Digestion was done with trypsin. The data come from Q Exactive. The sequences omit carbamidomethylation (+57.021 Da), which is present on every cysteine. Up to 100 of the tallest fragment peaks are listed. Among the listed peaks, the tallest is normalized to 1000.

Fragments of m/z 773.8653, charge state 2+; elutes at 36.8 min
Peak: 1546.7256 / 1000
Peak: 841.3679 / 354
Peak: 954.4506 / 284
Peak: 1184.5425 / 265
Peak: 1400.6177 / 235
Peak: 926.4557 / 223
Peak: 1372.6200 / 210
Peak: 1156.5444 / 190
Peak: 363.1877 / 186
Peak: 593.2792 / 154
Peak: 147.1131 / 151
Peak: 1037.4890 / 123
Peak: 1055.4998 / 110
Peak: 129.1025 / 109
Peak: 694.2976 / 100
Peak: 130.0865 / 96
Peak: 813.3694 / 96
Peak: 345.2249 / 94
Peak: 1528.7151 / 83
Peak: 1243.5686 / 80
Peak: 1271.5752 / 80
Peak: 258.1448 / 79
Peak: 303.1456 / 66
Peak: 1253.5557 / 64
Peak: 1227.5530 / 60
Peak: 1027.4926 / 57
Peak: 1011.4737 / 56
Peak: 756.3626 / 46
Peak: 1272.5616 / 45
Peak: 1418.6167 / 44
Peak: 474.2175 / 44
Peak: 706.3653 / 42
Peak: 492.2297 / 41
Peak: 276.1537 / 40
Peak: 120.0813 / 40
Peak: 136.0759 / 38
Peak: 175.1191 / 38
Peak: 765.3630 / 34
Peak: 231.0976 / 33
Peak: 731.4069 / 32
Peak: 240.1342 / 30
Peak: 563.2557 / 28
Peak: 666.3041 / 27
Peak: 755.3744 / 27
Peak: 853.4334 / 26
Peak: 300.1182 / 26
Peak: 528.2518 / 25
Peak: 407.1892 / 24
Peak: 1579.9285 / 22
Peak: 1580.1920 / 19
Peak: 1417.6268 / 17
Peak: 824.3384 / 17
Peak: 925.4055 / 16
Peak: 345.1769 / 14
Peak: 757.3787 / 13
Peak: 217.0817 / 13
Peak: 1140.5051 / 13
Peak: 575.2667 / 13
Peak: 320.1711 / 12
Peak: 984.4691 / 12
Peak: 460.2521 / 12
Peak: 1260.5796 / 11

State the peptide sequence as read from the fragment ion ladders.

Precursor: m/z 773.8653; charge: 2+; neutral mass: 1545.716 Da.

Starting from water plus a proton (19.018), the y series reads from the C-terminus:
y1 147.1131: +128.0953 = K
y2 276.1537: +129.0406 = E
y3 363.1877: +87.0340 = S
y4 492.2297: +129.0420 = E
y5 593.2792: +101.0495 = T
y6 706.3653: +113.0861 = L/I
y7 853.4334: +147.0681 = F
y8 984.4691: +131.0357 = M
y10 1227.5530: +243.0839 = tentatively D + Q, or E + N, or G + W, order unknown
What remains between the final y ion and the whole peptide (MH+)? 319.17 = tentatively R + Y, order unknown

Reading the b ions from the N-terminus, with a proton (1.007) as the start:
b2 320.1711: +319.1638 = tentatively R + Y, order unknown
b4 563.2557: +243.0846 = tentatively D + Q, or E + N, or G + W, order unknown
b5 694.2976: +131.0419 = M
b6 841.3679: +147.0703 = F
b7 954.4506: +113.0827 = L/I
b8 1055.4998: +101.0492 = T
b9 1184.5425: +129.0427 = E
b10 1271.5752: +87.0327 = S
b11 1400.6177: +129.0425 = E
How far from the last b ion to MH+ minus water? 128.10 = K

That gives {319.1638}{243.0846}MFLTESEK; these steps do not settle the rest. I and L are not distinguished.

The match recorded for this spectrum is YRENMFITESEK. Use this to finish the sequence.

YR weighs 319.164, for the gap of 319.1638.
EN weighs 243.086, for the gap of 243.0846.
The whole peptide comes to 1545.713 Da, against 1545.716 measured.

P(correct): 0.99
Interpreted peaks:
120.08	F immonium
129.10	y1-H2O
130.09	y1-NH3
136.08	Y immonium
147.11	y1
217.08	ES internal
231.10	TE internal
258.14	y2-H2O
276.15	y2
303.15	b2-NH3
320.17	b2
345.18	y3-H2O
363.19	y3
474.22	y4-H2O
492.23	y4
528.25	b8++
563.26	b4
575.27	y5-H2O
593.28	y5
666.30	a5
694.30	b5
706.37	y6
813.37	a6
824.34	b6-NH3
841.37	b6
853.43	y7
926.46	a7
954.45	b7
984.47	y8
1037.49	b8-H2O
1055.50	b8
1156.54	a9
1184.54	b9
1227.55	y10
1253.56	b10-H2O
1271.58	b10
1372.62	a11
1400.62	b11
1546.73	precursor